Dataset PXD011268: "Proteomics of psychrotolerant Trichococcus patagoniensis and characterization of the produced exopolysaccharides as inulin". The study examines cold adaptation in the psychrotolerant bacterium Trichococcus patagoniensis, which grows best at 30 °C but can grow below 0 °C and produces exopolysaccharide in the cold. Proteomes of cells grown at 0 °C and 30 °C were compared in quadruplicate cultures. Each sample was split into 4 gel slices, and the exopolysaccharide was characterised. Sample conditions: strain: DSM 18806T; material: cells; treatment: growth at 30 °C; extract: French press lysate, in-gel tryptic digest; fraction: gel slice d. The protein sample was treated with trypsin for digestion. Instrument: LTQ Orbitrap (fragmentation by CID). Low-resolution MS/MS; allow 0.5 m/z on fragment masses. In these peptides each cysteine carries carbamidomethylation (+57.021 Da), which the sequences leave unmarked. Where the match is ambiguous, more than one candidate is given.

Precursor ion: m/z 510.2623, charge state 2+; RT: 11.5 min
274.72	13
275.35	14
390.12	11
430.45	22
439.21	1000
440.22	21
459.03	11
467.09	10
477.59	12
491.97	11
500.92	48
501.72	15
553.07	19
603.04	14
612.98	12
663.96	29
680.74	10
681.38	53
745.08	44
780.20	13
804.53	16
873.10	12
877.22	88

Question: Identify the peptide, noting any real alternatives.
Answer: AAPVQYDQK (near certain, 99%)

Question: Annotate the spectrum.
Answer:
  681.38 y5
  877.22 y7
  439.21 y7++
  745.08 b7
  663.96 y5-NH3
  500.92 p-H2O++

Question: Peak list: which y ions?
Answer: y5 and y7.

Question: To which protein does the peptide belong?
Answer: Arginine biosynthesis bifunctional protein ArgJ (argJ, A0A2T5IIL9), residues 54 to 62.

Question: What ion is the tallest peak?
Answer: The signal at m/z 439.21 is annotated y7++: the last 7 residues (PVQYDQK), charge 2+.

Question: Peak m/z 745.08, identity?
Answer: m/z 745.08 represents b7, namely the first 7 residues (AAPVQYD), charge 1+.